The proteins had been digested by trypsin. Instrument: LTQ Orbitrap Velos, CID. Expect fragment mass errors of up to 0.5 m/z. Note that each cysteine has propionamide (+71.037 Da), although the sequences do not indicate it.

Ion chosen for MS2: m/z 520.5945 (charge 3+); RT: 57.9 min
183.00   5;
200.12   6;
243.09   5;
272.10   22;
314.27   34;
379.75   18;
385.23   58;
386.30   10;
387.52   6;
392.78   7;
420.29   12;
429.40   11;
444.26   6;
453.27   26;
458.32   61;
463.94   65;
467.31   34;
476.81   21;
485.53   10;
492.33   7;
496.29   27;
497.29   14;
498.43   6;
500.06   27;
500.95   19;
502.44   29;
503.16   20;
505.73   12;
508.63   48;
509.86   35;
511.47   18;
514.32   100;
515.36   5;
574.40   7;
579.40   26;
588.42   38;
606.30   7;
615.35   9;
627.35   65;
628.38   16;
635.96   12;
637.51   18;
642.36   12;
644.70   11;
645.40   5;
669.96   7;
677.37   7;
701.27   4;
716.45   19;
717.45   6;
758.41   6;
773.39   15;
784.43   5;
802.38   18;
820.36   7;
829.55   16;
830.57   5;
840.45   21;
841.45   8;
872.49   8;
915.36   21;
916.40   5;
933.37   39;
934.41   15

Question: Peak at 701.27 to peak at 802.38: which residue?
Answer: The distance between the peaks is 101.11, which fits the residue mass of threonine (T), 101.05.

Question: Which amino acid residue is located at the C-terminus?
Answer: Arginine, written R.

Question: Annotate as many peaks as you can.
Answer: 272.10 (y2), 314.27 (y5++), 379.75 (y6++), 385.23 (y3), 386.30 (y3 iso1), 392.78 (b7-H2O++), 467.31 (b8++), 496.29 (y4-H2O), 514.32 (y4), 515.36 (y4 iso1), 579.40 (b10-H2O++), 588.42 (b10++), 627.35 (y5), 628.38 (y5 iso1), 635.96 (b11-H2O++), 644.70 (b11++), 701.27 (b6), 758.41 (y6), 802.38 (b7), 915.36 (b8-H2O), 933.37 (b8), 934.41 (b8 iso1)

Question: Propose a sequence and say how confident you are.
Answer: IDHMFGTMIEIPR (almost certain, 99%)

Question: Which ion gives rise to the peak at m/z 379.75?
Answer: Peak at m/z 379.75, assigned y6++: the last 6 residues (MIEIPR), charge 2+.

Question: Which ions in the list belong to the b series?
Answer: b6, b7, b8, b10 and b11.

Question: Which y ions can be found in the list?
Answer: y2, y3, y4, y5 and y6.

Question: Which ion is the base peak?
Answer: The peak at m/z 514.32 comes from y4, that is, the last 4 residues (EIPR), charge 1+.